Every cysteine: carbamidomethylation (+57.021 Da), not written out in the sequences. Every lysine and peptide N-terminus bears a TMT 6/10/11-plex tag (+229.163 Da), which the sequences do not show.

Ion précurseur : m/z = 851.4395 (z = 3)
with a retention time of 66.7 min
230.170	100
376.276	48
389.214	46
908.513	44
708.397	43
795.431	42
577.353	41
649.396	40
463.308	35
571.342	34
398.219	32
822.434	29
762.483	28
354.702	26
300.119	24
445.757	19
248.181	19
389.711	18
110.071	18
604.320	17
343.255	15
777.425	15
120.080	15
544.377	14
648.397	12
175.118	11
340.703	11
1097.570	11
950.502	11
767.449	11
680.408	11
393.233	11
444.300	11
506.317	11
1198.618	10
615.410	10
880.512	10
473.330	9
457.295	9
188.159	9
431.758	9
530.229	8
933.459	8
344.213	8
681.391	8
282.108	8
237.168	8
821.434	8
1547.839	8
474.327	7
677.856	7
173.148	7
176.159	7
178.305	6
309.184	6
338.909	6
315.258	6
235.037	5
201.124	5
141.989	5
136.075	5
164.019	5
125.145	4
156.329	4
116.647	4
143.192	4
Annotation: 376.276 [y1] | 463.308 [y2] | 577.353 [y3] | 822.434 [y5] | 950.502 [y6] | 1097.570 [y7] | 1198.618 [y8] | 344.213 [b1] | 457.295 [b2] | 571.342 [b3] | 708.397 [b4] | 354.702 [b4²⁺] | 795.431 [b5] | 398.219 [b5²⁺] | 908.513 [b6] | 604.320 [b9²⁺] | 677.856 [b10²⁺] | 933.459 [y6-NH3] | 777.425 [b5-H2O] | 389.214 [b5-H2O²⁺] | 389.711 [b5-NH3²⁺] | 445.757 [b6-H2O²⁺] | 680.408 [a4] | 201.124 [int SL] | 282.108 [int PSD-H2O] | 300.119 [int PSD] | 110.071 [imm H] | 120.080 [imm F] | 230.170 [cleaved tag]
Suggested sequence: NLNHSLPSDFTFQNMNSK
Est. probability: 98%
Alternative assignments: none close
Modifications: only the fixed ones
Molecular formula: C106[13C]8H176N28[15N]2O34S
Theoretical neutral mass: 2551.2895 Da
Precursor error: +2.8 ppm
Share of listed intensity explained: 67%
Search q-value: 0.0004
Precursor neutral mass: 2551.297 Da

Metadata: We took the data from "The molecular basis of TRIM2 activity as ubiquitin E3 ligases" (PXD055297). The study's record names Homo sapiens and Mus musculus. Sample details: method: TMT isobaric labelling, high pH reversed-phase fractionation, nanoLC-MS/MS DDA; fraction: fraction 3. The digesting enzyme was trypsin. Fragmentation: HCD.